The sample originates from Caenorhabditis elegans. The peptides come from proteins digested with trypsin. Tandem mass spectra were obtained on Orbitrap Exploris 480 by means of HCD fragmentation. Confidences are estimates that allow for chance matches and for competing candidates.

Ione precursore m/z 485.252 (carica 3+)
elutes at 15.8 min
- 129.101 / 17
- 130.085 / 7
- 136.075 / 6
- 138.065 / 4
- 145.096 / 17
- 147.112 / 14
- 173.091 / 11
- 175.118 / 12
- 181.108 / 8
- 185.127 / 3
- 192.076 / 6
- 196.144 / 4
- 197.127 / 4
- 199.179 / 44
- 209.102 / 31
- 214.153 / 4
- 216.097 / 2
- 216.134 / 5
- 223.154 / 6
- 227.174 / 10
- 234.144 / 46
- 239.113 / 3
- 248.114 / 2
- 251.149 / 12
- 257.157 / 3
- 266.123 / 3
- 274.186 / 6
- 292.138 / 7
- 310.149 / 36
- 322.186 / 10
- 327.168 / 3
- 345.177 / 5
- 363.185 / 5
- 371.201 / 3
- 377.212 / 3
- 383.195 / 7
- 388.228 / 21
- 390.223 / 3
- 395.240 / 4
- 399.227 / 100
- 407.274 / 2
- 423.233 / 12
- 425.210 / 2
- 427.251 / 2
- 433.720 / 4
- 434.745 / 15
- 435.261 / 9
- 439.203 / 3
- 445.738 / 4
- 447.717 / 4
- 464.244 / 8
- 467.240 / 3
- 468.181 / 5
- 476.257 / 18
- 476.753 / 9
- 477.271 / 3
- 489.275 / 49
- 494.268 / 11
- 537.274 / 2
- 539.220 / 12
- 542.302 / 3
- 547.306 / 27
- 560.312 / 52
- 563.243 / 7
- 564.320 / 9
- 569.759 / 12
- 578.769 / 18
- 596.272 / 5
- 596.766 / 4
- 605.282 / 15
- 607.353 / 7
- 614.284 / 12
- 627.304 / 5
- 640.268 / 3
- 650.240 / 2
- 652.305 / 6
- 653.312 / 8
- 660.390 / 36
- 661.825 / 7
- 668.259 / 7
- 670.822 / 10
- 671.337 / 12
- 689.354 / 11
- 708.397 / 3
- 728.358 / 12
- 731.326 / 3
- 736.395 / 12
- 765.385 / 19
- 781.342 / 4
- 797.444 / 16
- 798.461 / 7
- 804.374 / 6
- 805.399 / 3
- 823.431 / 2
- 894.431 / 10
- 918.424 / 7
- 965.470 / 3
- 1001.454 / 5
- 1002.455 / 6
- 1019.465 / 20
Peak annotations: y1 +R 175.118 | y2 +V 274.186 | y3 +N 388.228 | y4 +T 489.275 | y5 +A 560.312 | y6 +E 689.354 | y6(2+) 345.177 | y7 +D 804.374 | y8 +N 918.424 | y9 +T 1019.465 | y10(2+) +H 578.769 | y11(2+) +A 614.284 | y12(2+) +L 670.822 | b2 +LL 227.174 | b7 765.385 | b7(2+) 383.195 | b8 +E 894.431 | b8(2+) 447.717 | b9 +A 965.470 | y2-NH3 257.157 | y3-NH3 371.201 | y5-H2O 542.302 | y6-H2O 671.337 | y9-H2O 1001.454 | y10-H2O(2+) 569.759 | y11-H2O(2+) 605.282 | y12-H2O(2+) 661.825 | b8-NH3(2+) 439.203 | a2 199.179 | int AHT-H2O 292.138 | int AHT 310.149 | int LAH 322.186 | int LAHT 423.233 | int HTND 468.181 | y9-H2O iso1 1002.455
Candidate sequences:
  LLAHTNDEATNVR (0.99)
Modifications: none
Monoisotopic mass: 1452.7321 Da
Intensity explained: 43%
Bond coverage: 12 of 12
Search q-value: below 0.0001
From protein: Condensin complex subunit 1 (dpy-28, Q9U2M1)
Protein positions: 433-445
Organism: Caenorhabditis elegans
Neutral mass: 1452.734 Da
Order not shown by the fragments: none